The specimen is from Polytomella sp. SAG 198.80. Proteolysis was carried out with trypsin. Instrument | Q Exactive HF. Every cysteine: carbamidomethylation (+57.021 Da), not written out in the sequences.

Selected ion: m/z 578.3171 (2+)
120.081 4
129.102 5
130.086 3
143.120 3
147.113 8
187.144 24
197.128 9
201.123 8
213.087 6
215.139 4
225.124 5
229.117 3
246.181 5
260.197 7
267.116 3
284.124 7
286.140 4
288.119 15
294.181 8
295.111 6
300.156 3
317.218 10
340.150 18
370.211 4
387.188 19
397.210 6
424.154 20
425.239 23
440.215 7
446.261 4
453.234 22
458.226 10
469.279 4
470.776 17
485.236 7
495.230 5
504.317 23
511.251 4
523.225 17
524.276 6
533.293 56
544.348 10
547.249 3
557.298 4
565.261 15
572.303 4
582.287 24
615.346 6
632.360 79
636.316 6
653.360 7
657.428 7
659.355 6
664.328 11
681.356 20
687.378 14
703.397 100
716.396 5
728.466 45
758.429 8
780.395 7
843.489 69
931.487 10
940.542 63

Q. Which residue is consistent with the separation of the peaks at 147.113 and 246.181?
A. The spacing comes out at 99.068. That corresponds to valine (V), residue mass 99.068.

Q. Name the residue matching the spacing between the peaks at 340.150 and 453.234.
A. The spacing comes out at 113.084. That corresponds to leucine or isoleucine (L/I), residue mass 113.084.

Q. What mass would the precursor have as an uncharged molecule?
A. 1154.620 Da, found by subtracting 1.00728 from the m/z and multiplying the difference by 2.

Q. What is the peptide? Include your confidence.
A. (pyro)-QIDLAVSEAVK (0.99)

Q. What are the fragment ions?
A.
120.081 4 ?
129.102 5 y1-H2O
130.086 3 y1-NH3
143.120 3 ?
147.113 8 y1
187.144 24 ?
197.128 9 a2
201.123 8 ?
213.087 6 ?
215.139 4 ?
225.124 5 b2
229.117 3 ?
246.181 5 y2
260.197 7 ?
267.116 3 ?
284.124 7 ?
286.140 4 ?
288.119 15 int SEA
294.181 8 ?
295.111 6 ?
300.156 3 int DLA
317.218 10 y3
340.150 18 b3
370.211 4 ?
387.188 19 int AVSE
397.210 6 ?
424.154 20 ?
425.239 23 a4
440.215 7 ?
446.261 4 y4
453.234 22 b4
458.226 10 ?
469.279 4 ?
470.776 17 ?
485.236 7 ?
495.230 5 ?
504.317 23 ?
511.251 4 ?
523.225 17 ?
524.276 6 b5
533.293 56 y5
544.348 10 ?
547.249 3 ?
557.298 4 ?
565.261 15 ?
572.303 4 ?
582.287 24 ?
615.346 6 ?
632.360 79 y6
636.316 6 ?
653.360 7 ?
657.428 7 ?
659.355 6 ?
664.328 11 ?
681.356 20 ?
687.378 14 ?
703.397 100 y7
716.396 5 ?
728.466 45 ?
758.429 8 ?
780.395 7 ?
843.489 69 ?
931.487 10 ?
940.542 63 ?
Likely also present: TLPDALNAVLK (2+), giving b2 215.139, y2 260.197, y5 544.348, y6 657.428, y7 728.466, y8 843.489, y9 940.542